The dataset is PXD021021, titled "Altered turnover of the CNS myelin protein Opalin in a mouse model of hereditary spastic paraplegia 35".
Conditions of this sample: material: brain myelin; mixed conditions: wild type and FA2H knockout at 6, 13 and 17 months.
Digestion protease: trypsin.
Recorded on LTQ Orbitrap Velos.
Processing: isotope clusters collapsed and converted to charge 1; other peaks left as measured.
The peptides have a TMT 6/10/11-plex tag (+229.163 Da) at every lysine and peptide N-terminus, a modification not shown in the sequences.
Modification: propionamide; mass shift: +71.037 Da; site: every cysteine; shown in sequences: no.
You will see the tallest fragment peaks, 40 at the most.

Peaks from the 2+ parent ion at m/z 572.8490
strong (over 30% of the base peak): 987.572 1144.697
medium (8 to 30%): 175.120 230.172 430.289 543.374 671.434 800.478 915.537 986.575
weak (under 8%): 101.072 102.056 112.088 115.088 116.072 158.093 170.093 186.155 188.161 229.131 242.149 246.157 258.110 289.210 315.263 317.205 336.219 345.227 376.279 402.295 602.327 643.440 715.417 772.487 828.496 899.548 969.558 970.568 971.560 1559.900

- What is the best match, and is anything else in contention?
    SIIQEVAR 99%

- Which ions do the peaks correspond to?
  {"101.072": "immonium Q", "102.056": "immonium E", "112.088": "immonium R-17", "158.093": "y1-17", "175.120": "y1", "229.131": "y2-17", "230.172": "whole tag", "246.157": "y2", "289.210": "a1", "317.205": "b1", "345.227": "y3", "402.295": "a2", "430.289": "b2", "543.374": "b3", "602.327": "y5", "643.440": "a4", "671.434": "b4", "715.417": "y6", "772.487": "a5", "800.478": "b5", "828.496": "y7", "899.548": "b6", "1144.697": "precursor"}

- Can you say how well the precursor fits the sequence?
  Calculated m/z: 572.8480; error: +1.7 ppm.